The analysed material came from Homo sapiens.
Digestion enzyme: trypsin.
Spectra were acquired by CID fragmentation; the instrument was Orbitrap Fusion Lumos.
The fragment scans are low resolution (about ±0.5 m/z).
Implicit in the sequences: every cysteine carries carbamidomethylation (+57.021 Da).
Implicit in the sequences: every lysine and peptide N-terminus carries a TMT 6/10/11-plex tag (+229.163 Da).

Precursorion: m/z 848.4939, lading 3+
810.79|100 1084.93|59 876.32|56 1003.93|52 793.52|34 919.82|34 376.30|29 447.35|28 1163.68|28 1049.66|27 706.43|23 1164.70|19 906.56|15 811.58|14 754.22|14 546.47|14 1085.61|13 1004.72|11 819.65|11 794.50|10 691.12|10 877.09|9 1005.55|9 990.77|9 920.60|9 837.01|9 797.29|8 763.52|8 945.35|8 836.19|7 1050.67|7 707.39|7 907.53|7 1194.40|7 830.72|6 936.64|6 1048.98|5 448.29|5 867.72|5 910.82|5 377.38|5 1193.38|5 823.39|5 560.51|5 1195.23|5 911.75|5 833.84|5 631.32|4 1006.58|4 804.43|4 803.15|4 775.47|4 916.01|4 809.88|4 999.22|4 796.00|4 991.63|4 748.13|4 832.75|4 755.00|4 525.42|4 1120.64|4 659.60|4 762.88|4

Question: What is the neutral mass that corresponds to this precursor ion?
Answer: In daltons, 2542.460, from (m/z − 1.00728) × 3.

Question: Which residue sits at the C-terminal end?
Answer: Lysine, K.

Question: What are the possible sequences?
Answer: VALFYLLNPYTILSCVAK 0.99

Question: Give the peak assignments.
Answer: 376.30 (y1), 447.35 (y2), 546.47 (y3), 706.43 (y4), 793.52 (y5), 906.56 (y6), 1120.64 (y8), 691.12 (y10^2), 748.13 (y11^2), 804.43 (y12^2), 936.64 (b6), 1049.66 (b7), 1163.68 (b8), 819.65 (b12^2), 876.32 (b13^2), 919.82 (b14^2), 1084.93 (b17^2), 775.47 (y5-H2O), 754.22 (b11-H2O^2), 810.79 (b12-H2O^2), 990.77 (b15-H2O^2), 377.38 (y1 isotope), 448.29 (y2 isotope), 707.39 (y4 isotope), 794.50 (y5 isotope), 907.53 (y6 isotope), 1050.67 (b7 isotope), 1164.70 (b8 isotope)

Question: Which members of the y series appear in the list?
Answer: y1, y2, y3, y4, y5, y6, y8, y10, y11 and y12.

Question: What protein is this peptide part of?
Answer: GPI-anchor transamidase component PIGU (PIGU, Q9H490), residues 140 to 157.

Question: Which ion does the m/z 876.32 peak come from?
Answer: The signal at m/z 876.32 corresponds to b13^2, namely the first 13 residues (VALFYLLNPYTIL), charge 2+.